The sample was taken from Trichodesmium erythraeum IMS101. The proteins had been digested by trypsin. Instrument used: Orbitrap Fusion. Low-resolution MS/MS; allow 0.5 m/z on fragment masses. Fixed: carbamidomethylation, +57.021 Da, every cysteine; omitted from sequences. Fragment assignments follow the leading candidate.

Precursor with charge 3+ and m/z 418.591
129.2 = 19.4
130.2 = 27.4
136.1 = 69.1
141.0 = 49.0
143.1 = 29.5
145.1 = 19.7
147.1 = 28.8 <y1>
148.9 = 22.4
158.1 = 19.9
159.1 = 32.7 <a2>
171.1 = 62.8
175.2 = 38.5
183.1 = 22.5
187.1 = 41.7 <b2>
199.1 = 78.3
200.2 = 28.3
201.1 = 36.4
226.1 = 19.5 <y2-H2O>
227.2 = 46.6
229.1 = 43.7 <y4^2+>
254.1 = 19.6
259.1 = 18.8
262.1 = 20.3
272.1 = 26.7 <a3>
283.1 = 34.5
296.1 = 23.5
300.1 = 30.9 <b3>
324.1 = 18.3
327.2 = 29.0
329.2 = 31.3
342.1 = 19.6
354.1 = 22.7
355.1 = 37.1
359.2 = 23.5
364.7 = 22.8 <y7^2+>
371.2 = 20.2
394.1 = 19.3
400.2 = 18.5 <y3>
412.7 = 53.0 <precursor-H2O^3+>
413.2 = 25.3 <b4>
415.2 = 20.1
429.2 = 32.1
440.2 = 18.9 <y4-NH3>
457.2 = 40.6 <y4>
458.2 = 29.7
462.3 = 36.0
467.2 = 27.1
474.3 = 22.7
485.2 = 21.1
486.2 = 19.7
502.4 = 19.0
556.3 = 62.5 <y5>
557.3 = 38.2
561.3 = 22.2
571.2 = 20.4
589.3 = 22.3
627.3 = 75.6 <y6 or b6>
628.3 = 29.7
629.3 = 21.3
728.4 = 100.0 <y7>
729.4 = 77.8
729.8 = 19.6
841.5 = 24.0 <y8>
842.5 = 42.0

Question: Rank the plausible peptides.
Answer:
* ADILITAVGRPK (99%)

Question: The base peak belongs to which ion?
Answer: For m/z 728.4, the assignment is y7: the last 7 residues (TAVGRPK), charge 1+.

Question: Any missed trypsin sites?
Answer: No site was missed.

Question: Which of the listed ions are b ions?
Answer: b2, b3 and b4.

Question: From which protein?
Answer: Bifunctional protein FolD (folD, Q10X46), residues 202 to 213.